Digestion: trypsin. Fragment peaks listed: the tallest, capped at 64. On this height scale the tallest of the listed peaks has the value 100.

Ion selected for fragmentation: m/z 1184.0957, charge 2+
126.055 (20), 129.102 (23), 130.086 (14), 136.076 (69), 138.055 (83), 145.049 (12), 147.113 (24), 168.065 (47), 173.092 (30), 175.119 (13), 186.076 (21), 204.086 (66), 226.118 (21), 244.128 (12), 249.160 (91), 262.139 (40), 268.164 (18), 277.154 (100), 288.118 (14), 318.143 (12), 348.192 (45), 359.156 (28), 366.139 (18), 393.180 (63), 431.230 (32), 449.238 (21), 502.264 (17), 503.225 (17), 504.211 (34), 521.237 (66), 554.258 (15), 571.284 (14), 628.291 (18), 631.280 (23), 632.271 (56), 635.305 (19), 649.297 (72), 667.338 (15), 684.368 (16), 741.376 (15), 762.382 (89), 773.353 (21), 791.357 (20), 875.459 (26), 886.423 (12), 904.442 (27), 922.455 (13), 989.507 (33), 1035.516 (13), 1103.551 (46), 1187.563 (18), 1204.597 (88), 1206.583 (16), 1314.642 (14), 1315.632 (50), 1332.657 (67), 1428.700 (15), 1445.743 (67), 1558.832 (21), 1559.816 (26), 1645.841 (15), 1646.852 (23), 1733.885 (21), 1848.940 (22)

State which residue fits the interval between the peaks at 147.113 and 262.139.
Gap: 115.026 | Match: aspartate (D) | Residue mass: 115.027

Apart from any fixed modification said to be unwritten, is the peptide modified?
The answer is no.

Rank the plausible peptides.
YLATADSSLLQTNNLLQQMDK
How sure: 99%

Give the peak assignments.
129.10 y1-H2O, 130.09 y1-NH3, 136.08 imm. Y, 147.11 y1, 173.09 int AT, 244.13 y2-H2O, 249.16 a2, 262.14 y2, 277.15 b2, 288.12 int TAD, 348.19 b3, 359.16 int ATAD, 393.18 y3, 431.23 b4-H2O, 449.24 b4, 502.26 b5-H2O, 503.23 y4-H2O, 504.21 y4-NH3, 521.24 y4, 631.28 y5-H2O, 632.27 y5-NH3, 635.31 b6, 649.30 y5, 762.38 y6, 791.36 b8-H2O, 875.46 y7, 904.44 b9-H2O, 922.46 b9, 989.51 y8, 1103.55 y9, 1187.56 y10-NH3, 1204.60 y10, 1314.64 y11-H2O, 1315.63 y11-NH3, 1332.66 y11, 1445.74 y12, 1558.83 y13

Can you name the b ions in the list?
b2, b3, b4, b6 and b9.

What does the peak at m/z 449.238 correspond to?
The ion observed at m/z 449.238 is b4. It represents the first 4 residues (YLAT), charge 1+.

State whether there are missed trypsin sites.
The peptide contains none.